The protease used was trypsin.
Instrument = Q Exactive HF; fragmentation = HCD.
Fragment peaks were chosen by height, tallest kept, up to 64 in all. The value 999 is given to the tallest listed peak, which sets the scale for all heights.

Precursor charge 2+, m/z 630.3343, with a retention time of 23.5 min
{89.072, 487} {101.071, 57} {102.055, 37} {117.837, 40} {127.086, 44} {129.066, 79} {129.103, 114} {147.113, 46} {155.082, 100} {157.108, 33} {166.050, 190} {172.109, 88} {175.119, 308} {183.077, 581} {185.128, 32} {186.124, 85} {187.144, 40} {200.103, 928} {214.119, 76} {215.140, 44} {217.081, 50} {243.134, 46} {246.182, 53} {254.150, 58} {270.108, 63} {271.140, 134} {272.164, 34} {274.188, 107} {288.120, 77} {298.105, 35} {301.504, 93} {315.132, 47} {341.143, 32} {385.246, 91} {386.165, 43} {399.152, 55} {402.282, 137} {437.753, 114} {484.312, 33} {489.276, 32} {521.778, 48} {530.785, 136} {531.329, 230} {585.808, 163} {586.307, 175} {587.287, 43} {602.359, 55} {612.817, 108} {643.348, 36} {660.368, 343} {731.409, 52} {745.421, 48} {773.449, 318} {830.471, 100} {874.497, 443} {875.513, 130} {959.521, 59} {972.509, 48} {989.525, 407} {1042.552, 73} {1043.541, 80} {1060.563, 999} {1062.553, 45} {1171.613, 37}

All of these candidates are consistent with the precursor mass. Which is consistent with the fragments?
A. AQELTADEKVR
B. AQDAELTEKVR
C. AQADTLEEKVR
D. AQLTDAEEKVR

Answer: C, AQADTLEEKVR.

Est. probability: 0.99
Fragment ions:
mz,ion
175.119,y1
274.188,y2
402.282,y3
531.329,y4
660.368,y5
773.449,y6
874.497,y7
437.753,y7++
989.525,y8
1060.563,y9
530.785,y9++
200.103,b2
271.140,b3
386.165,b4
157.108,y1-H2O
643.348,y5-NH3
972.509,y8-NH3
1042.552,y9-H2O
1043.541,y9-NH3
521.778,y9-H2O++
585.808,y10-H2O++
586.307,y10-NH3++
183.077,b2-NH3
172.109,a2
187.144,int TL-CO
215.140,int TL
217.081,int DT
243.134,int LE
270.108,int ADT-H2O
288.120,int ADT
315.132,int QAD
101.071,immonium Q
102.055,immonium E